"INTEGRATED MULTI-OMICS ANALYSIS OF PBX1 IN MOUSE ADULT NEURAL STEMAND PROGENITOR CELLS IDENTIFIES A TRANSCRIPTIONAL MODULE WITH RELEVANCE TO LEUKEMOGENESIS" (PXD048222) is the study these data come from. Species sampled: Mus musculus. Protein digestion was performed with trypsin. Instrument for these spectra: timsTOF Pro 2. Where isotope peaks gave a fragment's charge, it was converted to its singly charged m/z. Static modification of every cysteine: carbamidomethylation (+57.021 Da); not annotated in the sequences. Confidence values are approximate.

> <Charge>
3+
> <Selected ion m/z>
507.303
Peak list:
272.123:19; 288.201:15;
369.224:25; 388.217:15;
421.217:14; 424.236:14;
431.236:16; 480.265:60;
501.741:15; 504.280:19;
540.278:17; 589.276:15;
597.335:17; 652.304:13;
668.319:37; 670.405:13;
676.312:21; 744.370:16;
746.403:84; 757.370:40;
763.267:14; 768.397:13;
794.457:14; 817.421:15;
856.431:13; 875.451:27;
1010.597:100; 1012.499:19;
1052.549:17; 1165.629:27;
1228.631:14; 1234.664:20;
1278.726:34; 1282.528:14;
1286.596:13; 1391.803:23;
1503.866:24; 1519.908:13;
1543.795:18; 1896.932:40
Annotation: 480.265 [y(4)], 1052.549 [y(9)], 1165.629 [y(10) +L], 1278.726 [y(11) +I], 1391.803 [y(12) +L], 670.405 [b(6)]
Likeliest peptide: KLILSDELKPAHR
Confidence: near certain, 99%
PTMs: none; Explained intensity: 18%; Source protein: Phosphatidylinositol 4-kinase beta (Pi4kb, Q8BKC8); Observed mass: 1518.887 Da; Order taken from the database: S5-D6, E7-K9, P10-R13